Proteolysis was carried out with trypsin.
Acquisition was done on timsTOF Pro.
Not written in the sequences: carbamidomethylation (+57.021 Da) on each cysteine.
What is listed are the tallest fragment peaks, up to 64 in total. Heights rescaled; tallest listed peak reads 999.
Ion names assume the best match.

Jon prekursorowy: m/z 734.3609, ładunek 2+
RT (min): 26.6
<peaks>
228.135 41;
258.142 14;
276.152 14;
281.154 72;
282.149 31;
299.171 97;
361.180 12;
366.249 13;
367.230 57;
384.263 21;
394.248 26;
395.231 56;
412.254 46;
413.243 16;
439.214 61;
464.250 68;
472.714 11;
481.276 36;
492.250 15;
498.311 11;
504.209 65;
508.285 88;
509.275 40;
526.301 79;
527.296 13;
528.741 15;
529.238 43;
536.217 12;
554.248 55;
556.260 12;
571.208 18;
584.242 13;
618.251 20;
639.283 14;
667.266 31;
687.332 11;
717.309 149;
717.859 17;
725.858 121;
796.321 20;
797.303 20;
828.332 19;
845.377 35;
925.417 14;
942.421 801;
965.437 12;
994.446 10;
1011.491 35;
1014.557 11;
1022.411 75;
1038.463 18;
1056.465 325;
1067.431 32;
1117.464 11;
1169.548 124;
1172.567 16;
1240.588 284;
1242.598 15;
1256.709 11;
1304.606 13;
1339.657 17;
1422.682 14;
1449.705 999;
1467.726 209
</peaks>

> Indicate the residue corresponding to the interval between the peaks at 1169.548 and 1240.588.
A gap of 71.040 fits alanine (A), residue mass 71.037.

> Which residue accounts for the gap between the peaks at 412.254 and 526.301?
It works out to 114.047, which fits asparagine (N) (residue mass 114.043).

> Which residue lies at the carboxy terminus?
The residue is lysine (K).

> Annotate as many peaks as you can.
228.135 -> b2; 258.142 -> y2-H2O; 276.152 -> y2; 282.149 -> b3-NH3; 299.171 -> b3; 384.263 -> a4; 394.248 -> b4-H2O; 395.231 -> b4-NH3; 412.254 -> b4; 439.214 -> y3; 504.209 -> internal PQYD; 508.285 -> b5-H2O; 509.275 -> b5-NH3; 526.301 -> b5; 528.741 -> y8^2; 554.248 -> y4; 571.208 -> internal YDYE; 717.309 -> y5; 725.858 -> precursor-NH3^2; 796.321 -> internal PQYDYE; 828.332 -> y6-NH3; 845.377 -> y6; 942.421 -> y7; 1011.491 -> b9-H2O; 1038.463 -> y8-H2O; 1056.465 -> y8; 1169.548 -> y9; 1240.588 -> y10; 1339.657 -> y11

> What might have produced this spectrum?
1. QVALNPQYDYEK (0.99)

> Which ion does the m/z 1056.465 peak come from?
m/z 1056.465 is y8: the last 8 residues (NPQYDYEK), charge 1+.

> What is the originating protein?
DUF541 domain-containing protein (SAMN05444388_11433, A0A1M6XYU0), residues 87 to 98.